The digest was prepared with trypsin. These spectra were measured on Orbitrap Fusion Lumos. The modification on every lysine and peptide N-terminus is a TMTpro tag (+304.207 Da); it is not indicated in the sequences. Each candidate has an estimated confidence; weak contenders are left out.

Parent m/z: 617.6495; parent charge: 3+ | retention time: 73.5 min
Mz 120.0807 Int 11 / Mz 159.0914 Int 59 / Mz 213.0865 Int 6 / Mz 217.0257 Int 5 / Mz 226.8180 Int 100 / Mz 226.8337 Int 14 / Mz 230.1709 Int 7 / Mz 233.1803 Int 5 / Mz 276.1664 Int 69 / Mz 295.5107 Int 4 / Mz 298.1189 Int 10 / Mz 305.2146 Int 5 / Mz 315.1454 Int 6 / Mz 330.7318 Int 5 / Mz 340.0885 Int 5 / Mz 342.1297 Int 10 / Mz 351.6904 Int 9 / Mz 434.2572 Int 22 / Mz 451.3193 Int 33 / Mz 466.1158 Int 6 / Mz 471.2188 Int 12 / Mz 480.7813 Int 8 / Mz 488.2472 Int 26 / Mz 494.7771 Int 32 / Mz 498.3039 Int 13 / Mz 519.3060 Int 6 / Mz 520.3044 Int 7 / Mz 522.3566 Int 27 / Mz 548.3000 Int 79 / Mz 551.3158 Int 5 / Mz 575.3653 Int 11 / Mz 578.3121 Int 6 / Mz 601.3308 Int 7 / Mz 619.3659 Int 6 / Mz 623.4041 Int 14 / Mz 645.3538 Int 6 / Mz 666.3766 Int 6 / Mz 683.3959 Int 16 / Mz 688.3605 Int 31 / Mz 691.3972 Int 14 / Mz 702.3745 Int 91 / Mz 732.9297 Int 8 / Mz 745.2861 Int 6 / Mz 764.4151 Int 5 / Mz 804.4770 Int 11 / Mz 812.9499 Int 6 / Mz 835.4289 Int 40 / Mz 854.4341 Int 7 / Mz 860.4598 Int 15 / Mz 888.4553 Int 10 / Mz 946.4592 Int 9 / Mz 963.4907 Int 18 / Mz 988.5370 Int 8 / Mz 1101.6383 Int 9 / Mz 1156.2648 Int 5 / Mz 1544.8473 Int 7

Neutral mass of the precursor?
1849.927 Da; that is (m/z − 1.00728) times 3.

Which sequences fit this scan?
  ENPGWQFSIPDTR | 99%

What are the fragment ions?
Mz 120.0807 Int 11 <imm F> / Mz 159.0914 Int 59 <imm W> / Mz 213.0865 Int 6 <internal PD> / Mz 217.0257 Int 5 <?> / Mz 226.8180 Int 100 <?> / Mz 226.8337 Int 14 <?> / Mz 230.1709 Int 7 <?> / Mz 233.1803 Int 5 <?> / Mz 276.1664 Int 69 <y2+> / Mz 295.5107 Int 4 <?> / Mz 298.1189 Int 10 <?> / Mz 305.2146 Int 5 <whole tag> / Mz 315.1454 Int 6 <internal WQ> / Mz 330.7318 Int 5 <?> / Mz 340.0885 Int 5 <?> / Mz 342.1297 Int 10 <?> / Mz 351.6904 Int 9 <?> / Mz 434.2572 Int 22 <b1+> / Mz 451.3193 Int 33 <?> / Mz 466.1158 Int 6 <?> / Mz 471.2188 Int 12 <y4-NH3+> / Mz 480.7813 Int 8 <?> / Mz 488.2472 Int 26 <y4+> / Mz 494.7771 Int 32 <?> / Mz 498.3039 Int 13 <?> / Mz 519.3060 Int 6 <?> / Mz 520.3044 Int 7 <a2+> / Mz 522.3566 Int 27 <?> / Mz 548.3000 Int 79 <b2+> / Mz 551.3158 Int 5 <?> / Mz 575.3653 Int 11 <?> / Mz 578.3121 Int 6 <?> / Mz 601.3308 Int 7 <y5+> / Mz 619.3659 Int 6 <?> / Mz 623.4041 Int 14 <?> / Mz 645.3538 Int 6 <b3+> / Mz 666.3766 Int 6 <?> / Mz 683.3959 Int 16 <?> / Mz 688.3605 Int 31 <y6+> / Mz 691.3972 Int 14 <?> / Mz 702.3745 Int 91 <b4+> / Mz 732.9297 Int 8 <?> / Mz 745.2861 Int 6 <?> / Mz 764.4151 Int 5 <?> / Mz 804.4770 Int 11 <?> / Mz 812.9499 Int 6 <?> / Mz 835.4289 Int 40 <y7+> / Mz 854.4341 Int 7 <?> / Mz 860.4598 Int 15 <a5+> / Mz 888.4553 Int 10 <b5+> / Mz 946.4592 Int 9 <y8-NH3+> / Mz 963.4907 Int 18 <y8+> / Mz 988.5370 Int 8 <?> / Mz 1101.6383 Int 9 <?> / Mz 1156.2648 Int 5 <?> / Mz 1544.8473 Int 7 <?>

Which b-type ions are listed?
b1, b2, b3, b4 and b5.